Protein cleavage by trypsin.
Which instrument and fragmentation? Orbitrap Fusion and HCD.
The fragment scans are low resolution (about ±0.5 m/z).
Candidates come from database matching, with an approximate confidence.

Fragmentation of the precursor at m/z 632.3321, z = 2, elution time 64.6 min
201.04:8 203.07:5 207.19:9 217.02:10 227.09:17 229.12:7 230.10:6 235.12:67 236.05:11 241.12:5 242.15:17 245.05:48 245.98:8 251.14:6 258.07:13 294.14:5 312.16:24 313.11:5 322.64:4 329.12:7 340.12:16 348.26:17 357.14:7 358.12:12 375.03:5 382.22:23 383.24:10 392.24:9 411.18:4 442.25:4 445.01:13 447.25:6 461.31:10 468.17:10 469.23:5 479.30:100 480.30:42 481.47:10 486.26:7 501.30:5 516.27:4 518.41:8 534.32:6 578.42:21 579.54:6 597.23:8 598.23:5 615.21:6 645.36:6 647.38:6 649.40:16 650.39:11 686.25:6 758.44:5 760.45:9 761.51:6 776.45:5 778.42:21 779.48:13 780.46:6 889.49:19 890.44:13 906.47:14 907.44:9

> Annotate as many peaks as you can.
382.22 y3 +HLL, 479.30 y4 +P, 578.42 y5 +V, 649.40 y6 +A, 778.42 y7 +E, 906.47 y8 +Q, 245.05 b2 +ED, 358.12 b3 +I, 486.26 b4 +Q, 615.21 b5 +E, 686.25 b6 +A, 461.31 y4-18, 760.45 y7-18, 889.49 y8-17, 227.09 b2-18, 340.12 b3-18, 468.17 b4-18, 597.23 b5-18, 217.02 a2, 480.30 y4 iso1, 579.54 y5 iso1, 779.48 y7 iso1, 890.44 y8-17 iso1, 907.44 y8 iso1

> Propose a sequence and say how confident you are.
EDIQEAVPHLL 99%

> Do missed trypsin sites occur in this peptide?
No site was missed.

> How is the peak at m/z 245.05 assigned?
The ion at m/z 245.05 is b2, corresponding to the first 2 residues (ED), charge 1+.

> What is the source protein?
EMB2765 (AXX17_At2g35650, A0A178VV92), residues 528 to 538; number of other genes with the same peptide: 4.